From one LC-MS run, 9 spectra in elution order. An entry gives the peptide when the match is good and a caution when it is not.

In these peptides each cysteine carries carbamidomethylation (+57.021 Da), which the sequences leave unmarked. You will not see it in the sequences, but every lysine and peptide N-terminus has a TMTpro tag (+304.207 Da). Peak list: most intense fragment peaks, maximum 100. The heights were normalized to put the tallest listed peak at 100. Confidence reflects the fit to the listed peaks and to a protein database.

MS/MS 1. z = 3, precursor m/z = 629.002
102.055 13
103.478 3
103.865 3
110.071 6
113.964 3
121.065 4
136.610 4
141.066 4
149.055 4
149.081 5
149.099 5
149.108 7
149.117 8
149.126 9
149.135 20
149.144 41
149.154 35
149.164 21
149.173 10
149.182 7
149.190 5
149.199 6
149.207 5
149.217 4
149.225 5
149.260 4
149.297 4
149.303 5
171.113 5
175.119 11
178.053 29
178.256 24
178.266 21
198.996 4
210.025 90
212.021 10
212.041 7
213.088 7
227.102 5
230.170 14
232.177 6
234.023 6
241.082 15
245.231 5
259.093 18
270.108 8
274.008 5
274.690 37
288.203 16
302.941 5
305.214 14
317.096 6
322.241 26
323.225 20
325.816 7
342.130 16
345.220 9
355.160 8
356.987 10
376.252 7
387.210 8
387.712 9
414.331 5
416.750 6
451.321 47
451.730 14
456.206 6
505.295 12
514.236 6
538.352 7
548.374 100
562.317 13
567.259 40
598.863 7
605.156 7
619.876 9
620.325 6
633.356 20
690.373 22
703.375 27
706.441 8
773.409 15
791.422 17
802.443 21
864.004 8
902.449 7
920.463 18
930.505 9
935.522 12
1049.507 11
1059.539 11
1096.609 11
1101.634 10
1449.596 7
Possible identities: no reliable match
A peptide near this m/z would explain some peaks: AEGAGTEEEGTPK/3 at m/z 628.67, with y1 451.321, b2 505.295, y2 548.374, b3 562.317, b4 633.356, b5 690.373, y4 706.441, b6 791.422, b7 920.463, b8 1049.507

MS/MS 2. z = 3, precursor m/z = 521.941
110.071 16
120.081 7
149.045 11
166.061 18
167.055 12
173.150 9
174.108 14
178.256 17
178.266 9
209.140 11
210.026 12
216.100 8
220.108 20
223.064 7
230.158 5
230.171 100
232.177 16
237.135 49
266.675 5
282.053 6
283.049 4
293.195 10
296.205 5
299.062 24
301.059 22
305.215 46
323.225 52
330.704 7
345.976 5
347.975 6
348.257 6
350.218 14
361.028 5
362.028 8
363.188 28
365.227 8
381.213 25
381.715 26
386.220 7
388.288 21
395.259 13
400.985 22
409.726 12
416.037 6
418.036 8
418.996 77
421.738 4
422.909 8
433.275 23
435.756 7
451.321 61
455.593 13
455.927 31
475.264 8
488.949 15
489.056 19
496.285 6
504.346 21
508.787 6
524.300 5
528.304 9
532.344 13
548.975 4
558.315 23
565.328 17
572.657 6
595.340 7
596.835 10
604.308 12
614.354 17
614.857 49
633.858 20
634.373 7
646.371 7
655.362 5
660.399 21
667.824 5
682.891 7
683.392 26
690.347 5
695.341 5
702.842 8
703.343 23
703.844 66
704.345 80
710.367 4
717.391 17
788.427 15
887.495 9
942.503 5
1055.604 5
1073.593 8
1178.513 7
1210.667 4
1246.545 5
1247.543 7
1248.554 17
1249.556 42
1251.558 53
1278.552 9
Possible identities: unassigned

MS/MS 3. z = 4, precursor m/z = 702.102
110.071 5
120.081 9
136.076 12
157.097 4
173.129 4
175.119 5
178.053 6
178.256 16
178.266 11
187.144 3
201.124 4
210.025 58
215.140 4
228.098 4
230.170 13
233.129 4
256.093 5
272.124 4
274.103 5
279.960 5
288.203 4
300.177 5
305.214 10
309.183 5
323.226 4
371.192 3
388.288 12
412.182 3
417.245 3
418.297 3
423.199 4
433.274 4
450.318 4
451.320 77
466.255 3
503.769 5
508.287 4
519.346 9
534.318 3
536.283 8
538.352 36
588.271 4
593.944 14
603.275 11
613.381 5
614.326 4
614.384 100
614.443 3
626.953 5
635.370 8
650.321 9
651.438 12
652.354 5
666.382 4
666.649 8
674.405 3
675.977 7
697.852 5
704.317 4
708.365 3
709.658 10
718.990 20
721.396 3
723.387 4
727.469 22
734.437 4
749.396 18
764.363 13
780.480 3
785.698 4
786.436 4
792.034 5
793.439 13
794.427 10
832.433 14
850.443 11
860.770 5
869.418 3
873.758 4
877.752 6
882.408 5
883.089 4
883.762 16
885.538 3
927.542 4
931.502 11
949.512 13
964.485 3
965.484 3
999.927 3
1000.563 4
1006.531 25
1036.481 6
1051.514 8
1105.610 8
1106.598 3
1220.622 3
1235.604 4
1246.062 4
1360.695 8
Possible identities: no reliable match

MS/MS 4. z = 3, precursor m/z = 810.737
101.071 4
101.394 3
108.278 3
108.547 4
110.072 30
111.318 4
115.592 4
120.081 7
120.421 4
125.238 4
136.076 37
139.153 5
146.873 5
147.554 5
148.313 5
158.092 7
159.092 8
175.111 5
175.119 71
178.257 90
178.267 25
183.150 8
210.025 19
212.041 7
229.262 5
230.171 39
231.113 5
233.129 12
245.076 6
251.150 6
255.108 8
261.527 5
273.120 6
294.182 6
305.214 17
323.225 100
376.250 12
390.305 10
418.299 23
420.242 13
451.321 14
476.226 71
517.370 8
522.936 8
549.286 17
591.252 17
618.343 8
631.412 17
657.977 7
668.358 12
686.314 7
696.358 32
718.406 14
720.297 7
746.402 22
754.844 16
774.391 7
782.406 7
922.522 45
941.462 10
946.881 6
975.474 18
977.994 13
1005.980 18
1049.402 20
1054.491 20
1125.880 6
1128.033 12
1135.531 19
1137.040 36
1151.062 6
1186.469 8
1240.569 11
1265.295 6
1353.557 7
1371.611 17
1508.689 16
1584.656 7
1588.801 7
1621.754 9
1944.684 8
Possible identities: unknown

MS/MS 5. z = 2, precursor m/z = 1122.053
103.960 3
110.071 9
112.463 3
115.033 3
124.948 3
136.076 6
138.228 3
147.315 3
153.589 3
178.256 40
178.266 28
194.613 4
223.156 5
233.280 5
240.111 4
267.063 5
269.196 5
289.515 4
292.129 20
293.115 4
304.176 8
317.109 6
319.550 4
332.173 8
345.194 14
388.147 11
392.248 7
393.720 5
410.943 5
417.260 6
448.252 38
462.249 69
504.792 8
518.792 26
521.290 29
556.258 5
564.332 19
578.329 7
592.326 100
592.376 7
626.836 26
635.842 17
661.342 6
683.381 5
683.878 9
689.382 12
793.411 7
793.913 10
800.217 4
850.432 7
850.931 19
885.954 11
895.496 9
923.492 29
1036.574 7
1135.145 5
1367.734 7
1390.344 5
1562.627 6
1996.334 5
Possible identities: unknown

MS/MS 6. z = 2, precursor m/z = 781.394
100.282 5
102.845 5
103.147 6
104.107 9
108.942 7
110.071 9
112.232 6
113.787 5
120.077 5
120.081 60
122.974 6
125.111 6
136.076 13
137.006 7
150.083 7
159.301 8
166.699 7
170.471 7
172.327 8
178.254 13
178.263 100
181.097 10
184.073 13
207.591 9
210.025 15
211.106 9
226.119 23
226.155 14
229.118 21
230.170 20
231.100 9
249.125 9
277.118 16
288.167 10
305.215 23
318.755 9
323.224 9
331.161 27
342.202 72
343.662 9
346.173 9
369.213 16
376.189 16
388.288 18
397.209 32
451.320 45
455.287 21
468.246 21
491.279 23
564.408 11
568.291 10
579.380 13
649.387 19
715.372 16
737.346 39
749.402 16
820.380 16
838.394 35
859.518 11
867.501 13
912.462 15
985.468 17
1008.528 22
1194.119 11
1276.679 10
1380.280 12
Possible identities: unassigned

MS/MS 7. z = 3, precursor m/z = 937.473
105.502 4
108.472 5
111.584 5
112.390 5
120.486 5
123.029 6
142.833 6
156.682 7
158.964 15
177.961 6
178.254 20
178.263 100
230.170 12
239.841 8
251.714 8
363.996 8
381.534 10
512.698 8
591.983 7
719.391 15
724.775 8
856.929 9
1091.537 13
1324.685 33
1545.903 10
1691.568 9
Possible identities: unassigned

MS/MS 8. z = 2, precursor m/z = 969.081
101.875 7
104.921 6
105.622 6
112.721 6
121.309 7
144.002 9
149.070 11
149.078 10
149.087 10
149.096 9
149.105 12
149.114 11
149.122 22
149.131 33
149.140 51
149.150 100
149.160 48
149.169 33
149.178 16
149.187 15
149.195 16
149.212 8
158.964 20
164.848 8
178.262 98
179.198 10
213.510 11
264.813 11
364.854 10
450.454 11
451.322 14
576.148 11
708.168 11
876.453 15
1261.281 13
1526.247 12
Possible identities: not identified

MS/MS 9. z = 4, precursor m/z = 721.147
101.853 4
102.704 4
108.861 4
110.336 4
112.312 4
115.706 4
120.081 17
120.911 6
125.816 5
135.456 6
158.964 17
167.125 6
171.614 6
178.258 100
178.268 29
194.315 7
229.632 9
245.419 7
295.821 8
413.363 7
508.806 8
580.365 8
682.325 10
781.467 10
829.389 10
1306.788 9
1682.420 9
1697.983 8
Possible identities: no reliable match

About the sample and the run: organism=Mus musculus. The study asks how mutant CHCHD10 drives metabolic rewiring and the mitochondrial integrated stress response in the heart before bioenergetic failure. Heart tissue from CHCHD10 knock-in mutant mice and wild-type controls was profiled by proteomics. Experimental condition: material: heart. Digestion: trypsin. The instrument in this experiment was Orbitrap Fusion Lumos; ions were fragmented by HCD.